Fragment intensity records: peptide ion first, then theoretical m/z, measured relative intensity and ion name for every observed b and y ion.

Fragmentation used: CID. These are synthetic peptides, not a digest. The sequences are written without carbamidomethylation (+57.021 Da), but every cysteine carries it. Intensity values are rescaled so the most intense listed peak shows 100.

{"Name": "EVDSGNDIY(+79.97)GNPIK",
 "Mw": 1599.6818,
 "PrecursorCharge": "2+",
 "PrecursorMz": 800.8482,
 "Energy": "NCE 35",
 "peakList": [[260.197, 7, "y2"], [344.145, 4, "b3"], [357.250, 29, "y3"], [431.177, 2, "b4"], [471.293, 13, "y4"], [488.199, 7, "b5"], [500.231, 5, "y8²⁺"], [528.314, 36, "y5"], [557.252, 14, "y9²⁺"], [585.763, 8, "y10²⁺"], [602.242, 9, "b6"], [629.279, 18, "y11²⁺"], [686.793, 40, "y12²⁺"], [717.269, 10, "b7"], [736.327, 42, "y13²⁺"], [771.344, 100, "y6"], [830.353, 10, "b8"], [884.428, 26, "y7"], [999.455, 34, "y8"], [1073.382, 6, "b9"], [1113.498, 16, "y9"], [1170.519, 24, "y10"], [1244.447, 8, "b11"], [1257.551, 21, "y11"], [1341.500, 6, "b12"], [1372.578, 8, "y12"], [1454.583, 9, "b13"]]}

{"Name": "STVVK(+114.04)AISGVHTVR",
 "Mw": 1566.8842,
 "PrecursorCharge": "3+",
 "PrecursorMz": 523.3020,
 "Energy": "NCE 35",
 "peakList": [[175.119, 2, "y1"], [189.087, 6, "b2"], [256.651, 8, "y4²⁺"], [274.187, 2, "y2"], [288.155, 8, "b3"], [306.185, 2, "y5²⁺"], [315.184, 1, "b5²⁺"], [334.696, 15, "y6²⁺"], [375.235, 8, "y3"], [378.212, 19, "y7²⁺"], [387.224, 5, "b4"], [407.245, 2, "b7²⁺"], [434.754, 12, "y8²⁺"], [450.761, 2, "b8²⁺"], [470.272, 30, "y9²⁺"], [479.272, 6, "b9²⁺"], [512.294, 28, "y4"], [591.341, 57, "y10²⁺"], [597.336, 3, "b11²⁺"], [611.362, 5, "y5"], [629.362, 6, "b5"], [640.875, 67, "y11²⁺"], [668.384, 6, "y6"], [690.410, 100, "y12²⁺"], [697.394, 2, "b13²⁺"], [700.399, 5, "b6"], [740.933, 1, "y13²⁺"], [755.416, 13, "y7"], [813.483, 3, "b7"], [868.500, 5, "y8"], [900.515, 4, "b8"], [939.537, 4, "y9"], [957.536, 1, "b9"]]}

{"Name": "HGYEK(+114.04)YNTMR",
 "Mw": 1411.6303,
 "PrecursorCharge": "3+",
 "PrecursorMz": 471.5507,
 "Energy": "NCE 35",
 "peakList": [[175.119, 7, "y1"], [195.088, 5, "b2"], [204.107, 1, "y3²⁺"], [261.129, 2, "y4²⁺"], [306.159, 16, "y2"], [342.660, 7, "y5²⁺"], [358.151, 6, "b3"], [365.169, 33, "b5²⁺"], [407.207, 52, "y3"], [446.701, 100, "b6²⁺"], [463.729, 14, "y6²⁺"], [487.194, 31, "b4"], [503.723, 43, "b7²⁺"], [521.250, 87, "y4"], [528.251, 3, "y7²⁺"], [554.246, 6, "b8²⁺"], [609.782, 3, "y8²⁺"], [619.767, 4, "b9²⁺"], [638.293, 11, "y9²⁺"], [684.313, 40, "y5"], [729.331, 7, "b5"], [892.395, 2, "b6"]]}

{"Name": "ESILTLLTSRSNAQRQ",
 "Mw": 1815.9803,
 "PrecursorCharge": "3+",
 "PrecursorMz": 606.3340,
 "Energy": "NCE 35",
 "peakList": [[303.178, 5, "y2"], [330.166, 2, "b3"], [430.228, 23, "y7²⁺"], [431.236, 13, "y3"], [443.250, 2, "b4"], [473.744, 35, "y8²⁺"], [502.273, 14, "y4"], [524.268, 64, "y9²⁺"], [544.298, 2, "b5"], [557.827, 6, "b10²⁺"], [580.810, 45, "y10²⁺"], [616.316, 7, "y5"], [637.352, 52, "y11²⁺"], [657.382, 2, "b6"], [658.364, 3, "b12²⁺"], [687.876, 100, "y12²⁺"], [693.883, 3, "b13²⁺"], [703.348, 17, "y6"], [744.418, 40, "y13²⁺"], [770.466, 3, "b7"], [800.960, 16, "y14²⁺"], [835.963, 8, "b15²⁺"], [844.476, 2, "y15²⁺"]]}

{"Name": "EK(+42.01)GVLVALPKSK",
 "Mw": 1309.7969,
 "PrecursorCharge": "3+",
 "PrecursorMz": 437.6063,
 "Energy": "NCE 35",
 "peakList": [[230.150, 3, "y4²⁺"], [286.692, 2, "y5²⁺"], [300.155, 2, "b2"], [322.211, 6, "y6²⁺"], [370.221, 3, "b7²⁺"], [371.745, 10, "y7²⁺"], [426.763, 2, "b8²⁺"], [428.287, 50, "y8²⁺"], [459.293, 23, "y4"], [477.821, 3, "y9²⁺"], [506.332, 100, "y10²⁺"], [569.329, 3, "b5"], [572.377, 5, "y5"], [582.853, 1, "b11²⁺"], [643.414, 7, "y6"], [668.398, 3, "b6"], [739.435, 6, "b7"]]}

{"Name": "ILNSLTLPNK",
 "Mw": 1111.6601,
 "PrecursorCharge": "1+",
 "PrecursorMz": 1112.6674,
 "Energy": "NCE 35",
 "peakList": [[341.218, 22, "b3"], [358.208, 95, "y3"], [428.250, 11, "b4"], [471.293, 86, "y4"], [541.334, 30, "b5"], [572.340, 89, "y5"], [642.382, 100, "b6"], [685.424, 22, "y6"], [755.466, 86, "b7"], [772.456, 41, "y7"], [852.519, 8, "b8"], [886.499, 54, "y8"], [966.562, 11, "b9"], [999.583, 8, "y9"]]}

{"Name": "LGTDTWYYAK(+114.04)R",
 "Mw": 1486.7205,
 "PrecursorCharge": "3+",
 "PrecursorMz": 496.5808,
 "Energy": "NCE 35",
 "peakList": [[171.113, 6, "b2"], [175.119, 8, "y1"], [209.132, 1, "y2²⁺"], [272.160, 3, "b3"], [326.182, 55, "y4²⁺"], [387.187, 13, "b4"], [407.714, 37, "y5²⁺"], [417.257, 45, "y2"], [488.235, 87, "b5"], [500.754, 2, "y6²⁺"], [551.277, 13, "y7²⁺"], [608.791, 9, "y8²⁺"], [651.357, 100, "y4"], [657.312, 11, "b10²⁺"], [659.315, 52, "y9²⁺"], [674.314, 19, "b6"], [687.826, 69, "y10²⁺"], [814.421, 20, "y5"], [837.378, 21, "b7"], [1000.441, 5, "b8"]]}

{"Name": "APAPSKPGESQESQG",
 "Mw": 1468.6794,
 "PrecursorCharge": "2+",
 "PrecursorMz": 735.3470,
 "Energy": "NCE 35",
 "peakList": [[240.134, 4, "b3"], [291.130, 4, "y3"], [420.173, 2, "y4"], [424.219, 2, "b5"], [548.231, 1, "y5"], [552.314, 17, "b6"], [590.286, 6, "b12²⁺"], [615.784, 100, "y12²⁺"], [633.802, 7, "b13²⁺"], [635.263, 6, "y6"], [649.367, 1, "b7"], [651.302, 23, "y13²⁺"], [697.831, 27, "b14²⁺"], [699.828, 11, "y14²⁺"], [706.388, 1, "b8"], [764.306, 1, "y7"], [835.431, 12, "b9"], [918.380, 32, "y9"], [922.463, 3, "b10"], [1046.475, 5, "y10"], [1050.521, 8, "b11"], [1133.507, 2, "y11"], [1179.564, 13, "b12"], [1230.560, 16, "y12"], [1266.596, 7, "b13"], [1301.597, 6, "y13"]]}